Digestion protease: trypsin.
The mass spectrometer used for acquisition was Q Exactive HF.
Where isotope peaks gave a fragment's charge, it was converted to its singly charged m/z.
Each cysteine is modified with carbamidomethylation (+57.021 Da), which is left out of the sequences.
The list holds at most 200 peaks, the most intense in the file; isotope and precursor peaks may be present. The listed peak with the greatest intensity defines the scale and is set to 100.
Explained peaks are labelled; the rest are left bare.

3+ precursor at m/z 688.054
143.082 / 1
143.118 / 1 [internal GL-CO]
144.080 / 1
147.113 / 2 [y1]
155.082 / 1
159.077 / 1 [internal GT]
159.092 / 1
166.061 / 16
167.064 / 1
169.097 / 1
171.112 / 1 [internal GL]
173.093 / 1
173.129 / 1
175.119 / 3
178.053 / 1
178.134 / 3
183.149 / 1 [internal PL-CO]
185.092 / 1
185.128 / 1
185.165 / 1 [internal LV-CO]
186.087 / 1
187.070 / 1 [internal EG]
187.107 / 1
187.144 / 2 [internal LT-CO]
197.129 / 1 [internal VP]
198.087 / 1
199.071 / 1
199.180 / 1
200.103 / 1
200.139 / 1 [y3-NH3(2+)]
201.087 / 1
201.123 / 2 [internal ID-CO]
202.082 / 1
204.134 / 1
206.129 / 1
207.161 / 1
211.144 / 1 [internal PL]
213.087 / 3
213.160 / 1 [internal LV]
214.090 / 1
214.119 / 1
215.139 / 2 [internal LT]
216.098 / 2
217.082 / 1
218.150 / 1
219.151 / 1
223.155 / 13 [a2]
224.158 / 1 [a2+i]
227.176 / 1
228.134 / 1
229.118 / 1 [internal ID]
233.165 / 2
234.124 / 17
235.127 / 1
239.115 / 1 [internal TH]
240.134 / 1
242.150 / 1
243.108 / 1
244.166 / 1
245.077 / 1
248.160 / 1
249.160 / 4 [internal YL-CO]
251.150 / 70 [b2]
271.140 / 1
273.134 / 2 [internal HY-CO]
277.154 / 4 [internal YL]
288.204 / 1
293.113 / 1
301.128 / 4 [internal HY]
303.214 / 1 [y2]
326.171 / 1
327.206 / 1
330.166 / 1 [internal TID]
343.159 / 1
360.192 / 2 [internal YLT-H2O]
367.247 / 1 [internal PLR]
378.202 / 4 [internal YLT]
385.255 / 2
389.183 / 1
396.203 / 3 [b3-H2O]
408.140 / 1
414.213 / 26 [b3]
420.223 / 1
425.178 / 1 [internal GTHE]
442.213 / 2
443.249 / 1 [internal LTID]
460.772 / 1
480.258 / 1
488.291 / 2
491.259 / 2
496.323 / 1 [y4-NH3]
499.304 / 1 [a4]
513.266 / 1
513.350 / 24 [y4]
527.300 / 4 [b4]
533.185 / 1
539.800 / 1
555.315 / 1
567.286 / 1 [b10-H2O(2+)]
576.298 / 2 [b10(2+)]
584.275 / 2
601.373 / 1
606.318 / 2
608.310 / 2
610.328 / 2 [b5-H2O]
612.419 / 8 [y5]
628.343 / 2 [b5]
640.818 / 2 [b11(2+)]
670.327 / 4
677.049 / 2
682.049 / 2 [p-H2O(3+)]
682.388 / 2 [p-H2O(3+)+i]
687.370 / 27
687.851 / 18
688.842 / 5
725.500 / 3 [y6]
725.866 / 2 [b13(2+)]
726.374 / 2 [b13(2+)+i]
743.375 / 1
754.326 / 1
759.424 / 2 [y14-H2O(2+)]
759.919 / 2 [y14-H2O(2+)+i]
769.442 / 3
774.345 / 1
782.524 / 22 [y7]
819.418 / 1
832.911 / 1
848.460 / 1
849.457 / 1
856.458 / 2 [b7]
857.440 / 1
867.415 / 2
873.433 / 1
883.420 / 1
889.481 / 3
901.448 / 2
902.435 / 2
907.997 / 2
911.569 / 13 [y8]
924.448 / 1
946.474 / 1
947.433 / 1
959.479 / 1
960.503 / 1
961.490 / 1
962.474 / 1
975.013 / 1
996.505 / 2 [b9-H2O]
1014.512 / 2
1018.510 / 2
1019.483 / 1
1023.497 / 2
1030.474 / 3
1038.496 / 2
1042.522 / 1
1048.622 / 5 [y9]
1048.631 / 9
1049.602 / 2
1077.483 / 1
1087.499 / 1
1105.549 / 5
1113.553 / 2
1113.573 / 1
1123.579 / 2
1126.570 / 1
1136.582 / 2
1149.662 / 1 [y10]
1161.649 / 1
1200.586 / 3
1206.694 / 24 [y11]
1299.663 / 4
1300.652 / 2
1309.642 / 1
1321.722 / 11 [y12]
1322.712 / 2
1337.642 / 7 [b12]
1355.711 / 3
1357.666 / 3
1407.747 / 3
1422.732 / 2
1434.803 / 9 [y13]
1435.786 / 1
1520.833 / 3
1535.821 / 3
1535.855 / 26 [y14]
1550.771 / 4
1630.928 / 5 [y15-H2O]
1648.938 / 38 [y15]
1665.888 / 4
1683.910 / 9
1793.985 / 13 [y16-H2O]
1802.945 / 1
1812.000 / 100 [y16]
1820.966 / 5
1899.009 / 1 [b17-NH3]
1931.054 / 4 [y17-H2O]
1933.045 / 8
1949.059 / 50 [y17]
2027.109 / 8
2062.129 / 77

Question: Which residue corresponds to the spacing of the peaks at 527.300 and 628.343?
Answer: With a residue mass of 101.048, threonine (T) matches the gap of 101.043.

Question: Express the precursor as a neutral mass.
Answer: 2061.140 Da, the result of (m/z minus 1.00728) times 3.

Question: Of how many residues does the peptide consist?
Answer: It has 18 residues.

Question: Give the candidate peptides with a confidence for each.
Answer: LHYLTIDGTHEGLVPLRK (confidence 0.99)

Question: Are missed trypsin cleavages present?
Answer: Missed sites: 1, after R17.

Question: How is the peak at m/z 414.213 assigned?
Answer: The annotation at m/z 414.213 is b3, which stands for the first 3 residues (LHY), charge 1+.

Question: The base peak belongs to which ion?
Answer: Assignment for m/z 1812.000: y16, i.e. the last 16 residues (YLTIDGTHEGLVPLRK), charge 1+.